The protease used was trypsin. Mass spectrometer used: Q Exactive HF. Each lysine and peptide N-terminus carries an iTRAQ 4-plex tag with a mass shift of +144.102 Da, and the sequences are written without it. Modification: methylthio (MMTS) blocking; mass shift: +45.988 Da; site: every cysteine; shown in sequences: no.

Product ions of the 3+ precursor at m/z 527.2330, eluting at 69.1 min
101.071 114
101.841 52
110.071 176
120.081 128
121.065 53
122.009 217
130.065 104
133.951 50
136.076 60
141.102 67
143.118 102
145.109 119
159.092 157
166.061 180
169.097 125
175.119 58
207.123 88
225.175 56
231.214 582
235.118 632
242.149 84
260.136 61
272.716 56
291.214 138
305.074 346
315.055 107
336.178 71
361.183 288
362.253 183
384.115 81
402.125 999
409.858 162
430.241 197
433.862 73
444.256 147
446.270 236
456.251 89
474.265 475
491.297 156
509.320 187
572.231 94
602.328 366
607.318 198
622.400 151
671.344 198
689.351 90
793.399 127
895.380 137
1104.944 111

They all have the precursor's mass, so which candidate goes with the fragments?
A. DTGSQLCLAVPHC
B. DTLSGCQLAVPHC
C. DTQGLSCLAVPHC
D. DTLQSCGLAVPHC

D, peptide DTLQSCGLAVPHC. Matched b and y ions stand at 6 for A, 7 for B, 6 for C and 9 for D.

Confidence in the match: very strong
Peak identities: 305.074: y2, 402.125: y3, 572.231: y5, 260.136: b1, 361.183: b2, 474.265: b3, 602.328: b4, 689.351: b5, 895.380: b7, 384.115: y3-H2O, 456.251: b3-H2O, 671.344: b5-H2O, 446.270: a3, 207.123: int. PH-CO, 235.118: int. PH, 242.149: int. LQ, 101.071: Q immonium, 110.071: H immonium, 145.109: whole tag